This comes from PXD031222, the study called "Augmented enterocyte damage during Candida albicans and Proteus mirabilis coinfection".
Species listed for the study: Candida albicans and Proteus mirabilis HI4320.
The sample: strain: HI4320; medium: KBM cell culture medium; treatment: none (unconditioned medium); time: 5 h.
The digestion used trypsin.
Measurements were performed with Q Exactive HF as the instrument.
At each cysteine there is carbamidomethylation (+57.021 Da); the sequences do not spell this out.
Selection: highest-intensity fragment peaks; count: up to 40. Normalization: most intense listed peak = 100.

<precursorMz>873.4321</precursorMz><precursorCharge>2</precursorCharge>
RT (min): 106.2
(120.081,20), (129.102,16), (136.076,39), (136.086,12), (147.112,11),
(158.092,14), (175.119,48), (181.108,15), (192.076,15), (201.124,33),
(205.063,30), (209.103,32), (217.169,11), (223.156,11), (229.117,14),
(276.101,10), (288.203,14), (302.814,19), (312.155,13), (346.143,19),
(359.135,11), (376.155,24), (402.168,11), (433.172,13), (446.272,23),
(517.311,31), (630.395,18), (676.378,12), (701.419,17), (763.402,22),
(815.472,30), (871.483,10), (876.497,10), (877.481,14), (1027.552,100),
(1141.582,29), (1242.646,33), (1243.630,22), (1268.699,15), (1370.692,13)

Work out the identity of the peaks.
1027.552 [y10]; 175.119 [y1]; 201.124 [a2]; 1242.646 [y12]; 517.311 [y5]; 205.063 [int M[+15.9949]G]; 815.472 [y8]; 1141.582 [y11]; 376.155 [b3]; 446.272 [y4]; 630.395 [y6]; 701.419 [y7]; 229.117 [b2]; 158.092 [y1-17]; 288.203 [y2]; 1370.692 [y14]; 433.172 [b4]; 312.155 [b3-64]; 276.101 [int M[+15.9949]GA]

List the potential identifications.
DLM[+15.9949]GATNPDNALAGTLR - confident

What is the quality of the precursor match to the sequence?
Error +4.7 ppm vs. calculated m/z 873.4280.